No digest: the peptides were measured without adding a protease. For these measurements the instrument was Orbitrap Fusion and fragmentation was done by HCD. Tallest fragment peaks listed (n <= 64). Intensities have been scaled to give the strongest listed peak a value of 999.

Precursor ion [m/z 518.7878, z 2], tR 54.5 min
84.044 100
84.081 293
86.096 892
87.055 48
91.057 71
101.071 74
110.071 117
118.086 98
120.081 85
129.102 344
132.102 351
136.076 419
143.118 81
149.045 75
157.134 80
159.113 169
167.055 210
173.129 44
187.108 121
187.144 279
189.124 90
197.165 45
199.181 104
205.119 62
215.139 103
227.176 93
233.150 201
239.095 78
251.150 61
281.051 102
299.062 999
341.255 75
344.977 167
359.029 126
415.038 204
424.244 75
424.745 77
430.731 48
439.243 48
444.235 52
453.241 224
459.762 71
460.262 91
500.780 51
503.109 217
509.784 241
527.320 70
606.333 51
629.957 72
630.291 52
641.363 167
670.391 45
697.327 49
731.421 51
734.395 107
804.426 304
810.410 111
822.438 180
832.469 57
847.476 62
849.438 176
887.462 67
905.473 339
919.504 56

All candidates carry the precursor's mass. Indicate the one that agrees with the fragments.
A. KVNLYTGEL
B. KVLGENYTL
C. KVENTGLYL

The peptide is KVLGENYTL (B). Tally of matched b and y ions: 3 for A, 8 for B and 3 for C.

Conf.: 99%
What each peak is: immonium L/I = 86.096; immonium Y = 136.076; y1 = 132.102; b8 = 905.473; b7 = 804.426; immonium K-NH3 = 84.081; parent-H2O++ = 509.784; b8++ = 453.241; y2 = 233.150; b6 = 641.363; y2-H2O = 215.139; immonium E-H2O = 84.044; b3 = 341.255; b5 = 527.320; b8-H2O = 887.462; b8-H2O++ = 444.235; immonium N = 87.055